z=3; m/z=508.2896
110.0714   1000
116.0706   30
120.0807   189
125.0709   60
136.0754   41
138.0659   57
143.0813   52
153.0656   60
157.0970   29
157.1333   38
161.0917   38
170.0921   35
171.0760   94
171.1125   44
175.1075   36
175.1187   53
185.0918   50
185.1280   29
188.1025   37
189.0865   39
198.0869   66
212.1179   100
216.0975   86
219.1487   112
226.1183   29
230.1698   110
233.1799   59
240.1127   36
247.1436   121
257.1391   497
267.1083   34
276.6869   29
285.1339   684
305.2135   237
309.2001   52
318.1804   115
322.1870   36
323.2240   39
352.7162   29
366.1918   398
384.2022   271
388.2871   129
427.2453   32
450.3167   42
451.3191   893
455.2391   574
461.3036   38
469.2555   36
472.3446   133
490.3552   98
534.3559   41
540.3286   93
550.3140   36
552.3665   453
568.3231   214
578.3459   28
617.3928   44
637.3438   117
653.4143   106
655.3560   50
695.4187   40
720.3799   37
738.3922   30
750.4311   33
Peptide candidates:
- HFVALSTNTTK[TMTpro] (0.99)
Molecular formula: C62[13C]7H112N16[15N]2O20 | Theoretical neutral mass: 1521.8476 Da | Share of listed intensity explained: 80%
Marked peaks:
| m/z | ion |
|---|---|
| 451.3191 | y1 |
| 552.3665 | y2 |
| 276.6869 | y2(2+) |
| 653.4143 | y3 |
| 285.1339 | b2 |
| 384.2022 | b3 |
| 455.2391 | b4 |
| 568.3231 | b5 |
| 655.3560 | b6 |
| 534.3559 | y2-H2O |
| 750.4311 | y4-NH3 |
| 366.1918 | b3-H2O |
| 550.3140 | b5-H2O |
| 637.3438 | b6-H2O |
| 738.3922 | b7-H2O |
| 257.1391 | a2 |
| 427.2453 | a4 |
| 540.3286 | a5 |
| 157.1333 | AL-CO internal |
| 161.0917 | ST-CO internal |
| 171.0760 | ST-H2O internal |
| 171.1125 | VA internal |
| 185.1280 | AL internal |
| 188.1025 | TN-CO internal |
| 189.0865 | ST internal |
| 198.0869 | TN-H2O internal |
| 216.0975 | TN internal |
| 219.1487 | FV-CO internal |
| 247.1436 | FV internal |
| 318.1804 | FVA internal |
| 110.0714 | imm. H |
| 120.0807 | imm. F |
| 305.2135 | cleaved tag |

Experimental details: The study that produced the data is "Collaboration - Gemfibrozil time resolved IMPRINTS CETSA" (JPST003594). Organism of origin: Homo sapiens. Time-resolved IMPRINTS-CETSA (thermal shift proteomics) study of PC3 prostate cancer cells treated with 1 mM gemfibrozil, to find proteins whose thermal stability changes over time after treatment. DMSO control and four treatment times (30 min, 2 h, 6 h, 12 h) in three biological replicates were TMT16-multiplexed per heating temperature and fractionated before LC-MS. The sample was digested using trypsin. Fragmentation was carried out by HCD, with Q Exactive as the instrument.